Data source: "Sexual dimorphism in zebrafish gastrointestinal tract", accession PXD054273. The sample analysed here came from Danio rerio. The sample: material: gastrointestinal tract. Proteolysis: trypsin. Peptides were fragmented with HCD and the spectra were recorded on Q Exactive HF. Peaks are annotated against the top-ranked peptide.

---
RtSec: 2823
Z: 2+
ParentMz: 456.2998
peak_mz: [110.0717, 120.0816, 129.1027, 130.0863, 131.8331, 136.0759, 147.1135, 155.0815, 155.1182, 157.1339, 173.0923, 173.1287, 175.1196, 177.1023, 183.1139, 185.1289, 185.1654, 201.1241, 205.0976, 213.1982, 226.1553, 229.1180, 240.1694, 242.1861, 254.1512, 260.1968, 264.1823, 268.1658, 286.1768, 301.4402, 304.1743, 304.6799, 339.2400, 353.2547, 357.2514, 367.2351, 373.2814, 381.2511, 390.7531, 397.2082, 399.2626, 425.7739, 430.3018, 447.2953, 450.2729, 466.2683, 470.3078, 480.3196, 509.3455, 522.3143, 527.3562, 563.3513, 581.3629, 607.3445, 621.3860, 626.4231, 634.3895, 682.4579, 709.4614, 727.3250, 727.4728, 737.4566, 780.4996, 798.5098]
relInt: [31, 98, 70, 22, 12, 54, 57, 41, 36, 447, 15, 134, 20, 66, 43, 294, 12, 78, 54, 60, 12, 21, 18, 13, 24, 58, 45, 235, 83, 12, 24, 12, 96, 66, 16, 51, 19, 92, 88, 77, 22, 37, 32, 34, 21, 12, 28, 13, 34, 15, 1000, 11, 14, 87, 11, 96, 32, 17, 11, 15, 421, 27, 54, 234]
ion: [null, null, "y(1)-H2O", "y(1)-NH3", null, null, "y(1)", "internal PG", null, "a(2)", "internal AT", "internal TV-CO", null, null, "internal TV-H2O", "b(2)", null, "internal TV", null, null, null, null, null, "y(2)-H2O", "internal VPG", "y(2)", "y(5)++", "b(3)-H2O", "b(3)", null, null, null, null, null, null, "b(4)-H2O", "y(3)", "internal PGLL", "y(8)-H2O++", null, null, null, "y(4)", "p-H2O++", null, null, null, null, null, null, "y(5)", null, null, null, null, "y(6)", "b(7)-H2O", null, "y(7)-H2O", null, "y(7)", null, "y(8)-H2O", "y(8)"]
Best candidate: LATVPGLLK
Est. probability: 99%
PTMs: none
Molecular formula: C43H78N10O11
Calculated monoisotopic mass: 910.5852 Da
Matched intensity: 77%
Bonds covered: 8 of 8
Cleavage: one end was not made by the enzyme
Residues whose order the peaks leave open: none